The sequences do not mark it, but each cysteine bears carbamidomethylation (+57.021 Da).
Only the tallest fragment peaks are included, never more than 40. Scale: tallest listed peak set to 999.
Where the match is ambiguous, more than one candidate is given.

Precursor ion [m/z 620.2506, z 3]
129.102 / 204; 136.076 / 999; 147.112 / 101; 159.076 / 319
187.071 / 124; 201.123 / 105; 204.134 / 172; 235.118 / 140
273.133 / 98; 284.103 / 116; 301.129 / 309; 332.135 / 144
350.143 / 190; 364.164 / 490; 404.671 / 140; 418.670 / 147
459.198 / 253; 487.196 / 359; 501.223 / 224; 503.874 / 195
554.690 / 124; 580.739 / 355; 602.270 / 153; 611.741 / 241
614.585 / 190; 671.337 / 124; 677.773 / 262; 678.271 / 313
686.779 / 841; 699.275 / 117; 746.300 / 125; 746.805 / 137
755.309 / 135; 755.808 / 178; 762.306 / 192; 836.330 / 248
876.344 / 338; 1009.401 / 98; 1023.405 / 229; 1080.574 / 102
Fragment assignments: y1 +K (147.11), y2 +G (204.13), y3 +C (364.16), y4 +H (501.22), y5 +T (602.27), y6 +C (762.31), y7 +N (876.34), y8 +F (1023.41), y9^2+ +H (580.74), y11^2+ +PD (686.78), y12^2+ +H (755.31), y12^3+ (503.87), b2 +DA (187.07), b4 +YH (487.20), b6 +PD (699.28), b6^2+ (350.14), b7 +H (836.33), b7^2+ (418.67), y1-18 (129.10), y11-18^2+ (677.77), y11-17^2+ (678.27), y12-18^2+ (746.30), a2 (159.08), a4 (459.20), internal-HP (235.12), internal-YH-28 (273.13), internal-YH (301.13), immonium Y (136.08), y12-18^2+ M+1 (746.81), y12^2+ M+1 (755.81)
Sequences that fit:
1. DAYHPDHFNCTHCGK	0.99
Mass error: -0.6 ppm
From protein: LIM and senescent cell antigen-like-containing domain protein 2 (LIMS2, Q7Z4I7)
Protein's organism: Homo sapiens
Neutral mass: 1857.730 Da

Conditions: The biological material was derived from Homo sapiens. Experimental condition: strain: HCA2-hTert; material: primary fibroblasts; genotype: wild type; treatment: heavy SILAC labeling (13C6 Arg, 13C6 Lys); time: 4 days of labeling; medium: SILAC MEM with 15% dialyzed FBS; setting: confluent quiescent culture; fraction: 4. Acquired with HCD fragmentation.